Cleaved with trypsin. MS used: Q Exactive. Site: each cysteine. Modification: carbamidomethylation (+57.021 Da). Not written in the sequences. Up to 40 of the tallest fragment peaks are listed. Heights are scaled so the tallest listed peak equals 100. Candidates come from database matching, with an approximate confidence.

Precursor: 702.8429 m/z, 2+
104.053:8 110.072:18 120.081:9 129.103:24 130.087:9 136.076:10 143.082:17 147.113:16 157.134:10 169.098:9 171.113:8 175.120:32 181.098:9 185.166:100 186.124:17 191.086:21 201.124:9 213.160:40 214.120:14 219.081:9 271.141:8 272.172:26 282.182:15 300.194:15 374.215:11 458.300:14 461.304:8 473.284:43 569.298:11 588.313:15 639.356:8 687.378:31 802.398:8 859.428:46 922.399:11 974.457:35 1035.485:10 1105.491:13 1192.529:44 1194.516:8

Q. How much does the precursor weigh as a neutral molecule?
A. The neutral mass is 1403.671 Da, from (m/z − 1.00728) × 2.

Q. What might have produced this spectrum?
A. VISMDGDVDVAQR [very strong, 99%]

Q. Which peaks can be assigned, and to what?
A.
m/z 185.17: a2
m/z 859.43: y8
m/z 1192.53: y11
m/z 473.28: y4
m/z 213.16: b2
m/z 974.46: y9
m/z 175.12: y1
m/z 687.38: y6
m/z 191.09: SM-CO internal
m/z 282.18: b3-H2O
m/z 588.31: y5
m/z 300.19: b3
m/z 1105.49: y10
m/z 374.22: y3
m/z 201.12: IS internal
m/z 219.08: SM internal
m/z 802.40: y7
m/z 104.05: imm(M)
m/z 171.11: VA internal

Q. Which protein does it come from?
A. Aha1 domain-containing protein (NCU04087, Q7RWM2), residues 45 to 57.